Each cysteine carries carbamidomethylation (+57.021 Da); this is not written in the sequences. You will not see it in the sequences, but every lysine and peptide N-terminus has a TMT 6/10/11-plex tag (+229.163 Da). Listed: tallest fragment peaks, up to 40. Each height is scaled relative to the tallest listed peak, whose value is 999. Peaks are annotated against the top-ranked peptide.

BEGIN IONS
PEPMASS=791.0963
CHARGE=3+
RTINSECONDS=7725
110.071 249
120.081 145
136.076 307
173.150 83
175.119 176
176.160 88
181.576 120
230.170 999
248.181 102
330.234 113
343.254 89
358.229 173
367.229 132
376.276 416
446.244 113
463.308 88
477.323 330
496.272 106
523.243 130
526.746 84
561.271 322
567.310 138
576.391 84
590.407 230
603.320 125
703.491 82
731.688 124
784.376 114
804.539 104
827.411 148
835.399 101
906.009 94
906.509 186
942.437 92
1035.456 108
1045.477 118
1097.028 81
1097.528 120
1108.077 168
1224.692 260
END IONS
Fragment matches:
- y1 +K, 376.276
- y2 +T, 477.323
- y3 +L, 590.407
- y4 +L, 703.491
- y5 +T, 804.539
- y14++, 906.009
- b2 +TD, 446.244
- b3 +D, 561.271
- b7++, 526.746
- b12++, 784.376
- b7-NH3, 1035.456
- imm. Y, 136.076
- intact tag, 230.170
- y14++ iso1, 906.509
Proposed peptides:
* TDDYGRDLSSVQ[+0.9840]TLLTK	good, 90%
Modifications: deamidation on Q12
Elemental formula: C97[13C]8H173N23[15N]2O36
Theoretical neutral mass: 2370.2684 Da
Precursor mass error: -0.6 ppm
Intensity explained: 51%
Backbone bonds with an ion: 8 of 16
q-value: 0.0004
Protein match: Spectrin alpha chain, non-erythrocytic 1 (Sptan1, P16546)
Position in protein: 2001-2017
Protein's organism: Mus musculus
Precursor neutral mass: 2370.267 Da
Order not shown by the fragments: T1-D2, Y4-D7, L8-Q12

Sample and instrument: Species of origin: Mus musculus. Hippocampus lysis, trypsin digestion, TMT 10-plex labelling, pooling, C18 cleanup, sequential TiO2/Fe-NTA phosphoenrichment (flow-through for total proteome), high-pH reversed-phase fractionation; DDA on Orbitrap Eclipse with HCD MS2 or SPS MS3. The sample: strain: C57BL/6J background; material: hippocampus; time: postnatal day 20; extract: total proteome (phospho-enrichment flow-through), high-pH reversed-phase fraction; tmt mix: 5 control and 5 Ndr1/2 double knockout hippocampi; fraction: high-pH fraction 4. The protein sample was treated with trypsin for digestion. Spectra were recorded on Orbitrap Eclipse using HCD fragmentation.